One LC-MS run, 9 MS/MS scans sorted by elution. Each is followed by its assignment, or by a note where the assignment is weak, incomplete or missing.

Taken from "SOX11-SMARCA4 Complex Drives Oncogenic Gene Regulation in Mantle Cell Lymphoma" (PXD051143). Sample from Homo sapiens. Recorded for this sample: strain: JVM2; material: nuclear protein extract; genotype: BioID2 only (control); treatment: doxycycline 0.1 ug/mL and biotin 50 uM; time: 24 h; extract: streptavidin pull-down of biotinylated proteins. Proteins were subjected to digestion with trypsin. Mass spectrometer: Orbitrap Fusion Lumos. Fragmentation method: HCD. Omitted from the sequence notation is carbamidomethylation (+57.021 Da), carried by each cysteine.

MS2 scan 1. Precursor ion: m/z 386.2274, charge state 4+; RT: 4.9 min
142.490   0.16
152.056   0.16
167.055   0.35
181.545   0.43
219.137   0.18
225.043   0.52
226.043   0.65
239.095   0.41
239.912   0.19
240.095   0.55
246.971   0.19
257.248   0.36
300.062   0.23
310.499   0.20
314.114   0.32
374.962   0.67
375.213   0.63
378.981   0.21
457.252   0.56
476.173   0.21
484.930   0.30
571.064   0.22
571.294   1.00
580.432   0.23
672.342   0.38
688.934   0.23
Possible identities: unknown

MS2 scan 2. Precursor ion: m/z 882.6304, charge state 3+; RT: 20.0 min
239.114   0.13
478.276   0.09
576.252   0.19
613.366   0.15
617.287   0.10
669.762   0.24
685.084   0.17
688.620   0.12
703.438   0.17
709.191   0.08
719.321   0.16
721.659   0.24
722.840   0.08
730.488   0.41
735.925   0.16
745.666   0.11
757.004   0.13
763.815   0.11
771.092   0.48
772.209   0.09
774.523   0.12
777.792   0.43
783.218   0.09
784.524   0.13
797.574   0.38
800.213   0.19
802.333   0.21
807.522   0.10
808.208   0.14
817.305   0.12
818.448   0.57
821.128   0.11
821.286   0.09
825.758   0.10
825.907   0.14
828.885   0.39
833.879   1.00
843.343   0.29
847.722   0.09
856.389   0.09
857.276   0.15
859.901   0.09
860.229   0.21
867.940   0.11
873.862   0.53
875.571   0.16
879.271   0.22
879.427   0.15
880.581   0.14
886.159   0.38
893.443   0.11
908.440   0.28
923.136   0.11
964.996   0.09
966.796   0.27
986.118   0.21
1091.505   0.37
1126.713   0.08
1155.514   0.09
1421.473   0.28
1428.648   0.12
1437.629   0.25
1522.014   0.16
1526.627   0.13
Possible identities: unknown

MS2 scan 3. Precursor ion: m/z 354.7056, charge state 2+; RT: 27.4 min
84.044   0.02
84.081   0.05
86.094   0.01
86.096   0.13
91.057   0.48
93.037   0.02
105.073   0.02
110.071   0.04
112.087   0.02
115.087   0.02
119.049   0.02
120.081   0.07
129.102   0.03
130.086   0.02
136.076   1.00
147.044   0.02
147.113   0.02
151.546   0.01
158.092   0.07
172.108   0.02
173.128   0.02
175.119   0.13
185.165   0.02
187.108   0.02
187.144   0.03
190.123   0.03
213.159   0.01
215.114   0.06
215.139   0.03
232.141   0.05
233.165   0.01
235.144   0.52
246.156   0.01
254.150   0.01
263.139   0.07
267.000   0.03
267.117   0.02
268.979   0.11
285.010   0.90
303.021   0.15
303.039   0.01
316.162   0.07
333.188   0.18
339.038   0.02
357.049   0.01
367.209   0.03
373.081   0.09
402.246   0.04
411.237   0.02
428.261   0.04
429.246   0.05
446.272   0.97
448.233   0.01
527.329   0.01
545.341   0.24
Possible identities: not identified

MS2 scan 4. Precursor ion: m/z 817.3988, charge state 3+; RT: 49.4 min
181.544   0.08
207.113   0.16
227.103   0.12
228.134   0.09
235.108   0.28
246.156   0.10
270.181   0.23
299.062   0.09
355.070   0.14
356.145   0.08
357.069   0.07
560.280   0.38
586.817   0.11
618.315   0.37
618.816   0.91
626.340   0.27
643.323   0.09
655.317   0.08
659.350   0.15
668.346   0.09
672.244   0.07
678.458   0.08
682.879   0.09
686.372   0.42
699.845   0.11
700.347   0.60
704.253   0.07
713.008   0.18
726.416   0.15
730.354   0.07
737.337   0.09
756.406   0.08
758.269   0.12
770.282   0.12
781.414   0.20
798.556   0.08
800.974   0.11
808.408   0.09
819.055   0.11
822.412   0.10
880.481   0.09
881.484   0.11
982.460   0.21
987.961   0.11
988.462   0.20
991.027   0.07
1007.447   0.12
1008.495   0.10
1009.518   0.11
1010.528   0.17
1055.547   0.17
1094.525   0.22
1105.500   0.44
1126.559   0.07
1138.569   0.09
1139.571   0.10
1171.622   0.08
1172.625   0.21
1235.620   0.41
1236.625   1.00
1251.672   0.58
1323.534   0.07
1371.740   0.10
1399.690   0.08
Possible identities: no peptide assigned
A peptide near this m/z would explain some peaks: SFYPEEVSSM(ox)VLTK (2+, m/z 816.90): b2 235.108, y7 781.414, y8 880.481, y9 1009.518, y10 1138.569, y11 1235.620

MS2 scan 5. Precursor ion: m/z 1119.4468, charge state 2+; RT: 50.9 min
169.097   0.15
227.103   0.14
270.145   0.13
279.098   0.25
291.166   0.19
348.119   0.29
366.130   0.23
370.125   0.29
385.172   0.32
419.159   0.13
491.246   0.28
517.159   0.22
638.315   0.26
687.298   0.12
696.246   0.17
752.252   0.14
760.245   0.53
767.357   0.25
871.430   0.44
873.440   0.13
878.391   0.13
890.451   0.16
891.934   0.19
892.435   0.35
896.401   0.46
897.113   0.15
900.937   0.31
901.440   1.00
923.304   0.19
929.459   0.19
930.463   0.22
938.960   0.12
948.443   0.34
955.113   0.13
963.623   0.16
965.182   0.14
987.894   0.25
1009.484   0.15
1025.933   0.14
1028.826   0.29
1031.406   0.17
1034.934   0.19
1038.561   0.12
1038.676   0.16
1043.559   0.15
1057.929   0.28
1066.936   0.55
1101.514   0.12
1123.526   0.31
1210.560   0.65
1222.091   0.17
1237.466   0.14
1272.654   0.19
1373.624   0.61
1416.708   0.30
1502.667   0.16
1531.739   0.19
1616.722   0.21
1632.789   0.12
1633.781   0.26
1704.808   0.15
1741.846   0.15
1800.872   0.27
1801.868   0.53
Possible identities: unknown

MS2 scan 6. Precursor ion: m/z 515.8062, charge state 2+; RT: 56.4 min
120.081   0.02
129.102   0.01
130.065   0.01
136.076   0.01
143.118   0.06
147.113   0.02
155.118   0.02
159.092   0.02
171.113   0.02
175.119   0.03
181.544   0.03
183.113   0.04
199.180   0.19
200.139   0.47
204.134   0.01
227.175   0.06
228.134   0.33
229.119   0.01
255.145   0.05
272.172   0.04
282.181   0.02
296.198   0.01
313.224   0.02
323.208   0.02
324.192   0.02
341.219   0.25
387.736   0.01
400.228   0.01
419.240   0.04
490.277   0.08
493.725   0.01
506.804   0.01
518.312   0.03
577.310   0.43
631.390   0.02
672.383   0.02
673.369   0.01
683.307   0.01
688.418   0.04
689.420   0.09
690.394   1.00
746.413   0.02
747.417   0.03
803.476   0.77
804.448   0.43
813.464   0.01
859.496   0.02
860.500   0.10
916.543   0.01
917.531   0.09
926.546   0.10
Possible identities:
- NLILSAFPR 98%
Assignments:
immonium F: 120.081
y1: 175.119
int LI-CO: 199.180
a2: 200.139
int LI: 227.175
b2: 228.134
y2-NH3: 255.145
y2: 272.172
a3: 313.224
b3-H2O: 323.208
b3-NH3: 324.192
b3: 341.219
y3: 419.240
y4: 490.277
prec-H2O²⁺: 506.804
y5: 577.310
y6-H2O: 672.383
y6-NH3: 673.369
y6: 690.394
y7: 803.476

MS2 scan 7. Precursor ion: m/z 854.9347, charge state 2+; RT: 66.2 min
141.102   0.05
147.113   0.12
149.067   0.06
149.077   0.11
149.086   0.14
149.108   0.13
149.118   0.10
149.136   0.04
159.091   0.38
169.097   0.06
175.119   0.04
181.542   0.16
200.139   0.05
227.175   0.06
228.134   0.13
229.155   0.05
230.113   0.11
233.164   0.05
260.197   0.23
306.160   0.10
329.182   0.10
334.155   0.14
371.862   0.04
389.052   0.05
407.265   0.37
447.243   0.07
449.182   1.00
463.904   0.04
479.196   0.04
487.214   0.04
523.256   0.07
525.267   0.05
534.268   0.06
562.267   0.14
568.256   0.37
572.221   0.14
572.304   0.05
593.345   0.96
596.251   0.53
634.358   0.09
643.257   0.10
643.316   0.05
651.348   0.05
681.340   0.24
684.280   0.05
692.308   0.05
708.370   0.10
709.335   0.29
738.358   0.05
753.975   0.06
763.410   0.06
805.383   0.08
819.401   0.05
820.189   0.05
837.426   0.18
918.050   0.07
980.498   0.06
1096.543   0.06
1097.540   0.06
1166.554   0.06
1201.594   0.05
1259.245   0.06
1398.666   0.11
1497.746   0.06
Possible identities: unknown

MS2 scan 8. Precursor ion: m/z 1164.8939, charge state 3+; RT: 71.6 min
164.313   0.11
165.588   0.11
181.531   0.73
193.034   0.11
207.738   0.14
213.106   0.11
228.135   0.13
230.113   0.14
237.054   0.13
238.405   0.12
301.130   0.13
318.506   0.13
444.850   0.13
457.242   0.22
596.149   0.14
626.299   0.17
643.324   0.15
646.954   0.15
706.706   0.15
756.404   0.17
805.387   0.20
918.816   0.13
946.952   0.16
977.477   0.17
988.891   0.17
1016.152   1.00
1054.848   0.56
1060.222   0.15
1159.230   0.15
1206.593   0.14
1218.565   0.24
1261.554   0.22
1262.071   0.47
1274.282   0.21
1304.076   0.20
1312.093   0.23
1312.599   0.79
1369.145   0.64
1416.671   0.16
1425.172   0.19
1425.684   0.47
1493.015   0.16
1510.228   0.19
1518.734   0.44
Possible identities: no reliable match

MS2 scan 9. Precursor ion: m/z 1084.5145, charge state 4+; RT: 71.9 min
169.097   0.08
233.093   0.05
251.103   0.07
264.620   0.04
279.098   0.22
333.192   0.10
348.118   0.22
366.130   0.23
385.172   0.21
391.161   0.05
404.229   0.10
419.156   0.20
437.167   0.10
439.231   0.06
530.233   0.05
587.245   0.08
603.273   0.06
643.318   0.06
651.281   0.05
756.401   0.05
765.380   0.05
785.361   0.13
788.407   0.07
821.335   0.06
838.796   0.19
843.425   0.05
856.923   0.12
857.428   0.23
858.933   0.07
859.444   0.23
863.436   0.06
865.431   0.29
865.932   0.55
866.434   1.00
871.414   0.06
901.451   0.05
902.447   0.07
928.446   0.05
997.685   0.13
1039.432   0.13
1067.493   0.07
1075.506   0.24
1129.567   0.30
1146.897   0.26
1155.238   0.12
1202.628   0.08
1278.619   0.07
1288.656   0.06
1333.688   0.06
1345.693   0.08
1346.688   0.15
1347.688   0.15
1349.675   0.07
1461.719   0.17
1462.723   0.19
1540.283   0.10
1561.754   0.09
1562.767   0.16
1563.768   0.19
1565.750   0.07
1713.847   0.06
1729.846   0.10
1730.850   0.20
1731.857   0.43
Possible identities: not identified